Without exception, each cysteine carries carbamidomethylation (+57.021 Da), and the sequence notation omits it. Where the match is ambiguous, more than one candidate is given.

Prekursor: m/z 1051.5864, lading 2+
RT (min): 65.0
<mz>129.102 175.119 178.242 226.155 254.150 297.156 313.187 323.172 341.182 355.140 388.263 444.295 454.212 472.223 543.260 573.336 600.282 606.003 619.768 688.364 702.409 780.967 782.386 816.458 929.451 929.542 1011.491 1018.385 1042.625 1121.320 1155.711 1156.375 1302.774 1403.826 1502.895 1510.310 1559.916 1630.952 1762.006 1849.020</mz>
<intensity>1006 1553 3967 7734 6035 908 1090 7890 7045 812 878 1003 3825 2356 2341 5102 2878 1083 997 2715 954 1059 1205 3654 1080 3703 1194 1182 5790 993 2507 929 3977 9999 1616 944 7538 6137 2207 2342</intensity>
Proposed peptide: (+26)-NLSMAGVTFIIIKDEVLGR (prob. 90%)
Error: -1.1 ppm; Backbone bonds with an ion: 15 of 18; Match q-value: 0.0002; Species: Prevotella intermedia; Precursor neutral mass: 2101.158 Da; Residues whose order the peaks leave open: N1-L2, V16-G18
Peak assignments:
1403.826 → y12
323.172 → b3-H2O
226.155 → a2
1559.916 → y14
341.182 → b3
1630.952 → y15
254.150 → b2
1042.625 → y9
573.336 → y5
1302.774 → y11
454.212 → b4-H2O
929.542 → y8
816.458 → y7
600.282 → b6
688.364 → y6
1155.711 → y10
472.223 → b4
1849.020 → y17
543.260 → b5
1762.006 → y16
1502.895 → y13
175.119 → y1
782.386 → b8-H2O
313.187 → a3
929.451 → b9-H2O
444.295 → y4

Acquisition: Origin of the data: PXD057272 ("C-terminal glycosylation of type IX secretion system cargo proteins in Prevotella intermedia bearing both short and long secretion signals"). The sample originates from Prevotella intermedia ATCC 25611 = DSM 20706. Protein cleavage by trypsin. Acquired on Orbitrap Fusion Lumos.